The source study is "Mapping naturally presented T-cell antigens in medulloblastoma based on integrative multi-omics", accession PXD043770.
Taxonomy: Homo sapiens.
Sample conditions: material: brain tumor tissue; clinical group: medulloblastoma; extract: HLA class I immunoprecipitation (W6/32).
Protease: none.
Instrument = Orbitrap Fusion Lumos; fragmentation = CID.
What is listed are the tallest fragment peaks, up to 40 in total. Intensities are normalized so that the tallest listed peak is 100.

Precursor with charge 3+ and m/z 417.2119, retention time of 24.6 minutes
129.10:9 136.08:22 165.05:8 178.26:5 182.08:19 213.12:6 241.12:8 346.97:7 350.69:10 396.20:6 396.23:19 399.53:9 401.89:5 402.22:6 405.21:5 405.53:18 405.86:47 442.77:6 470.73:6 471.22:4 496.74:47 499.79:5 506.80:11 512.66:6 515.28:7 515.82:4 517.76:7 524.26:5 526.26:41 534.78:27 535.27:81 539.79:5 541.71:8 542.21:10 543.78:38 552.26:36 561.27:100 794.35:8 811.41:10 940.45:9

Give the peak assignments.
182.08	y1
350.69	y5^2
496.74	y7^2
561.27	y8^2
940.45	b7
470.73	b7^2
534.78	b8^2
526.26	y4-H2O
811.41	y6-H2O
552.26	y8-H2O^2
241.12	b2-NH3
136.08	imm. Y

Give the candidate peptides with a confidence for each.
KEYERFSKY (near certain, 99%)

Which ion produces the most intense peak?
m/z: 561.27 | Ion: y8^2 | Description: the last 8 residues (EYERFSKY), charge 2+

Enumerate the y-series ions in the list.
y1, y5, y7 and y8.

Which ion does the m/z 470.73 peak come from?
Peak m/z 470.73 -> b7^2: the first 7 residues (KEYERFS), charge 2+.

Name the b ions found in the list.
b7 and b8.